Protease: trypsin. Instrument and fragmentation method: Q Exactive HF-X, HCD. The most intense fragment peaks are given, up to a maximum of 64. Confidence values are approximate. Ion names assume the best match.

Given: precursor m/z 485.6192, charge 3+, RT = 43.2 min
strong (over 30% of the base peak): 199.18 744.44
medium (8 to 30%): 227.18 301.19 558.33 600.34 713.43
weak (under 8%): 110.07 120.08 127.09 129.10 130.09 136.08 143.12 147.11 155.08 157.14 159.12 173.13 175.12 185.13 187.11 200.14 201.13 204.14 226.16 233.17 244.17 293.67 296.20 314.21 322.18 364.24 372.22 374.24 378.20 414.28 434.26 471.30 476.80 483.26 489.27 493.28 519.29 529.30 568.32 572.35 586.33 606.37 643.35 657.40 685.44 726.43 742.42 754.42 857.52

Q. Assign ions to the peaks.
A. 147.11 (y1+), 204.14 (y2+), 159.12 (y3++), 374.24 (y4+), 489.27 (y5+), 586.33 (y6+), 293.67 (y6++), 643.35 (y7+), 322.18 (y7++), 742.42 (y8+), 529.30 (b5+), 600.34 (b6+), 713.43 (b7+), 129.10 (y1-H2O+), 130.09 (y1-NH3+), 187.11 (y2-NH3+), 572.35 (a6+), 685.44 (a7+)

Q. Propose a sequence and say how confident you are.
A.
1. KTDAIALVGPN(deam)GIGK, probability 0.98

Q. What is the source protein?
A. ABC-F family ATP-binding cassette domain-containing protein (MX635_07850, A0AAW8RDK3, Carnobacterium divergens), residues 355 to 369 (other genes whose proteins hold it: 1).

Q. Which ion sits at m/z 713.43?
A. m/z: 713.43 | Ion: b7+ | Description: the first 7 residues (KTDAIAL), charge 1+

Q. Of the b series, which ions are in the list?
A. b5, b6 and b7.